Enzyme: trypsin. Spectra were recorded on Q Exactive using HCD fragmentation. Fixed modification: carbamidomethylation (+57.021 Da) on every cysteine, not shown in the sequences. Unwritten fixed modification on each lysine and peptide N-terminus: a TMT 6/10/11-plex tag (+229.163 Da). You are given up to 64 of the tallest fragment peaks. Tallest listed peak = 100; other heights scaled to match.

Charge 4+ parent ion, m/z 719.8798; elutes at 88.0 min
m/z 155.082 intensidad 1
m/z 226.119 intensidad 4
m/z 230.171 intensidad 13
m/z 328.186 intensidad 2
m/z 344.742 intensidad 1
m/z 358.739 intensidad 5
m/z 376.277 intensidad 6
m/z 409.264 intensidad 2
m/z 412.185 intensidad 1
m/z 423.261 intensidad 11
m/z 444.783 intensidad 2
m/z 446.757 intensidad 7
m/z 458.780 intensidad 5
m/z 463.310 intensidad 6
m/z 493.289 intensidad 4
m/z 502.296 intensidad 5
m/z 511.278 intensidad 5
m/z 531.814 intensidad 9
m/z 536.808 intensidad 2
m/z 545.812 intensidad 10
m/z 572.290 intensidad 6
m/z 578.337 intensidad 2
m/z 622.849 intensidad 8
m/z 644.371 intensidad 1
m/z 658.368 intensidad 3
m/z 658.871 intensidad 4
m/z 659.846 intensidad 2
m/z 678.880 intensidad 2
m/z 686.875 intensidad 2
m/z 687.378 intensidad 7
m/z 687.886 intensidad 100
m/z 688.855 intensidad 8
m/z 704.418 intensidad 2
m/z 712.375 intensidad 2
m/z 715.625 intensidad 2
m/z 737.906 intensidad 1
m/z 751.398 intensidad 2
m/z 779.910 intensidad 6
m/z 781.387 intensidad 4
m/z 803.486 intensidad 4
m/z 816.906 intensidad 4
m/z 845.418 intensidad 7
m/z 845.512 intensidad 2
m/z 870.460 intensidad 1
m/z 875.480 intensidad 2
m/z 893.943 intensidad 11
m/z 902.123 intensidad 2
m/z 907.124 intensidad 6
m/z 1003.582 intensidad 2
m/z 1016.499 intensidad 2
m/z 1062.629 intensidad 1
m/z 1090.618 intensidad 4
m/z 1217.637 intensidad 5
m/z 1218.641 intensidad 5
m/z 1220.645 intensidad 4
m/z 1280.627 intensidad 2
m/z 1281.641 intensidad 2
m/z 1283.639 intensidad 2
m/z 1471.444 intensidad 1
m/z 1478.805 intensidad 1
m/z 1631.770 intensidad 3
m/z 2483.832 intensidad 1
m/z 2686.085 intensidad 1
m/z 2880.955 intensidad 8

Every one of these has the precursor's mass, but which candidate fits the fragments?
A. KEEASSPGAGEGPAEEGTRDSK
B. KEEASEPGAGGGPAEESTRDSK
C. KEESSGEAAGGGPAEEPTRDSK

A = KEEASSPGAGEGPAEEGTRDSK. b and y ion matches: 24 for A, 10 for B and 7 for C.

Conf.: 0.99
Marked peaks: 376.277 (y1) | 463.310 (y2) | 578.337 (y3) | 446.757 (y6^2) | 511.278 (y7^2) | 659.846 (y10^2) | 781.387 (y13^2) | 816.906 (y14^2) | 845.418 (y15^2) | 893.943 (y16^2) | 1016.499 (y19^2) | 358.739 (b2^2) | 845.512 (b3) | 423.261 (b3^2) | 458.780 (b4^2) | 1003.582 (b5) | 502.296 (b5^2) | 1090.618 (b6) | 545.812 (b6^2) | 622.849 (b8^2) | 658.368 (b9^2) | 686.875 (b10^2) | 751.398 (b11^2) | 779.910 (b12^2) | 875.480 (y6-17) | 493.289 (b5-18^2) | 536.808 (b6-18^2) | 715.625 (p-17^4) | 226.119 (PGA internal) | 412.185 (PGAGE internal) | 230.171 (intact tag) | 658.871 (b9^2 M+1)